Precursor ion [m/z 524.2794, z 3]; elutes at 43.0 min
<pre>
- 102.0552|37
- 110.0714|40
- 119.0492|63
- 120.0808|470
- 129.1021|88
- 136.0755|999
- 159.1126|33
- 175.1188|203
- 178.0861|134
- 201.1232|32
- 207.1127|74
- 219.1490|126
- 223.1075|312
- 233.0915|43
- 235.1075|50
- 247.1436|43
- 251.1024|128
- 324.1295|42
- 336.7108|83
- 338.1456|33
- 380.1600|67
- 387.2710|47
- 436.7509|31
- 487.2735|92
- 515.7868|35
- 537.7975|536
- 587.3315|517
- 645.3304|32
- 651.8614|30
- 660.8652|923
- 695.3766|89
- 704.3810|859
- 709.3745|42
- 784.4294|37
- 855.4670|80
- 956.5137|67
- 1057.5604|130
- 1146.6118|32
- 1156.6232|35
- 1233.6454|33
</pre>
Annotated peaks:
ion	m/z
y1 +R	175.1188
y3 +IV	387.2710
y5 2+ +RE	336.7108
y7 2+ +AE	436.7509
y8 2+ +T	487.2735
y9 2+ +T	537.7975
y10 2+ +V	587.3315
y11 2+ +F	660.8652
y12 2+ +S	704.3810
b2 +YS	251.1024
y6-NH3	784.4294
y7-NH3	855.4670
y8-NH3	956.5137
y9-NH3	1057.5604
y10-NH3	1156.6232
y11-H2O 2+	651.8614
y12-H2O 2+	695.3766
b2-H2O	233.0915
b3-H2O	380.1600
a2	223.1075
int. VT	201.1232
int. SF-CO	207.1127
int. FV-CO	219.1490
int. SF	235.1075
int. FV	247.1436
Imm-E	102.0552
Imm-F	120.0808
Imm-Y	136.0755
Possible sequences:
* YSFVTTAEREIVR, 0.99
Mods: none | Calculated mass: 1569.8151 Da | Error: +0.8 ppm | Cleavages seen: 9 of 12 | Observed mass: 1569.816 Da | Peptide ends: one end was not made by the enzyme | Order not shown by the fragments: A7-E8, R9-E10, I11-V12

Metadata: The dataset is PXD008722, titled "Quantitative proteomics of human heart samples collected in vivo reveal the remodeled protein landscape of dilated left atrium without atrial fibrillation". The sample was taken from Homo sapiens. Sample details: material: right atrium biopsy; clinical group: mitral valve regurgitation; fraction: 2. Cleavage enzyme: trypsin. Fragment spectra were generated by HCD and measured on Q Exactive.